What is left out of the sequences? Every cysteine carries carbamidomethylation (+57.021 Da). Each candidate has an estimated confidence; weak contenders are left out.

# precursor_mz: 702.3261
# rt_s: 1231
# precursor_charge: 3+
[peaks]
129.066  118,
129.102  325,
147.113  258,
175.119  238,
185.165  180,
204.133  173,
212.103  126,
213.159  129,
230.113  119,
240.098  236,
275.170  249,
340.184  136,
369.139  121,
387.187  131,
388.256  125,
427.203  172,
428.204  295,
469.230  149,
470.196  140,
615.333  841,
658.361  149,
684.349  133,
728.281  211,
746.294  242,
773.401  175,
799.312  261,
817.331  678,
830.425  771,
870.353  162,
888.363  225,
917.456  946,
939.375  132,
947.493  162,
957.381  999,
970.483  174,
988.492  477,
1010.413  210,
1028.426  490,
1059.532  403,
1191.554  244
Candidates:
1. QQEESSGAASAAASGASPLEEK, high, 90%
PTMs: none
Chemical formula: C84H137N25O38
Theoretical neutral mass: 2103.9556 Da
Precursor error: +0.4 ppm
Intensity explained: 75%
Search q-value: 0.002
Source protein: Fibrous sheath CABYR-binding protein-like (LOC113218723, A0A7M7L314)
Protein positions: 243-264
Species: Apis mellifera
Annotated peaks:
m/z 129.066: internal GA
m/z 129.102: y1-H2O
m/z 147.113: y1
m/z 212.103: internal AAS-H2O
m/z 230.113: internal AAS
m/z 240.098: b2-NH3
m/z 340.184: internal PLE
m/z 369.139: b3-NH3
m/z 387.187: y3-H2O
m/z 469.230: internal PLEE
m/z 615.333: y5
m/z 684.349: y6-H2O
m/z 728.281: b7-H2O
m/z 746.294: b7
m/z 773.401: y7
m/z 817.331: b8
m/z 830.425: y8
m/z 870.353: b9-H2O
m/z 888.363: b9
m/z 917.456: y9
m/z 957.381: b10-H2O
m/z 970.483: y10-H2O
m/z 988.492: y10
m/z 1028.426: b11-H2O
m/z 1059.532: y11

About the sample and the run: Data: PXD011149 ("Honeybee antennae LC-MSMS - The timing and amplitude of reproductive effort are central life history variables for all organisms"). The biological material was derived from Apis mellifera. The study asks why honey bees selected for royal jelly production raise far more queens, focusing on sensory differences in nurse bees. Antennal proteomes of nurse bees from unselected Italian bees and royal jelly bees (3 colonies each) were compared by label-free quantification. Proteolysis was carried out with trypsin. The peptides were measured on Q Exactive.